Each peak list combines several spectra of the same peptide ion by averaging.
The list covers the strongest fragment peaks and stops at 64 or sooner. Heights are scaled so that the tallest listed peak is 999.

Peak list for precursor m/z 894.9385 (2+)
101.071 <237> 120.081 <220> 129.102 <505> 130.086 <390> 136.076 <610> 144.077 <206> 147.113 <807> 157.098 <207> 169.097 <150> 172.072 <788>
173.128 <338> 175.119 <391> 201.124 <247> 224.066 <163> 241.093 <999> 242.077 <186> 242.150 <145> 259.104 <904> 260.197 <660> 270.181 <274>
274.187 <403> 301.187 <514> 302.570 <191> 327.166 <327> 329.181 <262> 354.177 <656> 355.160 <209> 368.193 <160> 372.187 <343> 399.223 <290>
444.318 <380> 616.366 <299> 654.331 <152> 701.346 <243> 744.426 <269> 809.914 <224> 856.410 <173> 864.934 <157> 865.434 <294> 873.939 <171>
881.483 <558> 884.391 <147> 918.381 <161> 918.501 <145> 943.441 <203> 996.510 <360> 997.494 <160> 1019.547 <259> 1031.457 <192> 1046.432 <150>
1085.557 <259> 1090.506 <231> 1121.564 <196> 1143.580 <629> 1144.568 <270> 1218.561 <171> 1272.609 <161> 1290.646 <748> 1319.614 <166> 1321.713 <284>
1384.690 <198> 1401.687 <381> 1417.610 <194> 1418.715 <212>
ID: [Carbamyl]-LIEATQFSMAHQDVR 0.99
Mods: carbamylation on the N-terminus; Molecular formula: C76H121N23O25S; Calculated mass: 1787.8625 Da; Backbone bonds with an ion: 12 of 14; Protein: Beta sliding clamp (dnaN, P0A988); Taxon: Escherichia coli; Order not fixed by the main ion series: M9-A10, Q12-D13
Explained peaks: 101.07 -> imm Q | 120.08 -> imm F | 129.10 -> a(1) | 157.10 -> b(1) | 175.12 -> y(1) | 270.18 -> b(2) | 274.19 -> y(2) | 372.19 -> y(3)-NH3 | 399.22 -> b(3) | 654.33 -> y(5) | 856.41 -> y(7) | 943.44 -> y(8) | 1090.51 -> y(9) | 1218.56 -> y(10) | 1272.61 -> b(11) | 1319.61 -> y(11)

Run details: The material is from Escherichia coli. Precursors were fragmented using HCD.